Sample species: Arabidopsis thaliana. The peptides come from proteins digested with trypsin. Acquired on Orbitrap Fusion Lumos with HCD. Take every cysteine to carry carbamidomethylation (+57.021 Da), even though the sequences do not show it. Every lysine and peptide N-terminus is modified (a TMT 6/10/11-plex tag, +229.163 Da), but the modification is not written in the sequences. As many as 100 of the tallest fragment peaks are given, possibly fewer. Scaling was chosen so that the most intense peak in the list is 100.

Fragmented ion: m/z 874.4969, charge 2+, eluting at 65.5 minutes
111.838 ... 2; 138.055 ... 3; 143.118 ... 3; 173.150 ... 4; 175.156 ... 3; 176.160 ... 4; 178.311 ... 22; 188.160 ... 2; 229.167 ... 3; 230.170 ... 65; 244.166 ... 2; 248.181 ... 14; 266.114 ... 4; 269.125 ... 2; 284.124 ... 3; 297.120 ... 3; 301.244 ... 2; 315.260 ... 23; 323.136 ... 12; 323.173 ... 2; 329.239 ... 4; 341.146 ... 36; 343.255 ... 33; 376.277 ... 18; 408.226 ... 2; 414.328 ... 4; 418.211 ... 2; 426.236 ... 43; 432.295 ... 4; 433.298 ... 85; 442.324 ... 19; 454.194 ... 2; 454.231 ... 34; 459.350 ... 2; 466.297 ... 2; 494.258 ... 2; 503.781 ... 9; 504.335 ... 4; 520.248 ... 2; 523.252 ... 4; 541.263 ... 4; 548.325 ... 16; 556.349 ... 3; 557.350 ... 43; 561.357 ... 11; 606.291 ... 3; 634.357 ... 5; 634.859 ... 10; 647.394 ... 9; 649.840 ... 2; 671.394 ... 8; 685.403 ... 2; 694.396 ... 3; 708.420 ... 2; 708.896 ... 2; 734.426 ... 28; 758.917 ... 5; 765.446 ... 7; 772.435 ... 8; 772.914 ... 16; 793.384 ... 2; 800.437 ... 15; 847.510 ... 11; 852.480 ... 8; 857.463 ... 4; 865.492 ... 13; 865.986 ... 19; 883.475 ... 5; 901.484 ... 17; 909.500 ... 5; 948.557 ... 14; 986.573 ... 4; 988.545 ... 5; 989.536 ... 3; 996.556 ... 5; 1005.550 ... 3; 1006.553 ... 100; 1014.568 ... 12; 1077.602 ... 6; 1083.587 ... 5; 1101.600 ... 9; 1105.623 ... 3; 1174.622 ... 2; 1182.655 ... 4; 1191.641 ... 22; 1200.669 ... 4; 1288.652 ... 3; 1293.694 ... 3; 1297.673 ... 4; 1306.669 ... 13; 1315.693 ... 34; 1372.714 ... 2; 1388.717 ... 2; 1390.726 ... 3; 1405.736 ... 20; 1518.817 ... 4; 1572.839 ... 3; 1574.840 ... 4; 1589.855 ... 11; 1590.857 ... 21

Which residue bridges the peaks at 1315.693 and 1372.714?
Difference 57.021, in line with glycine (G) (residue mass 57.021).

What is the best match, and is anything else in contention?
IVDNETISVDGK
P(correct): 0.99
Alternatives: none

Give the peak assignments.
y1	376.28
y2	433.30
y3	548.33
y4	647.39
y5	734.43
y6	847.51
y7	948.56
y8	1077.60
y9	1191.64
y10	1306.67
y11	1405.74
b1	343.26
b2	442.32
b3	557.35
b4	671.39
b5	800.44
b6	901.48
b7	1014.57
b8	1101.60
b9	1200.67
b10	1315.69
b11	1372.71
y9-17	1174.62
y10-18	1288.65
y11-17	1388.72
b6-18	883.48
b7-18	996.56
b8-18	1083.59
b9-18	1182.66
a1	315.26
a2	414.33
a7	986.57
precursor-18^2+	865.49
precursor-17^2+	865.99
intact tag	230.17

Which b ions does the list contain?
b1, b2, b3, b4, b5, b6, b7, b8, b9, b10 and b11.

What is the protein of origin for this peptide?
Glyceraldehyde-3-phosphate dehydrogenase GAPB, chloroplastic (GAPB, P25857), residues 141 to 152; it is shared, with other genes numbering 2.

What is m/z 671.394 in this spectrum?
mz=671.394; ion=b4; description=the first 4 residues (IVDN), charge 1+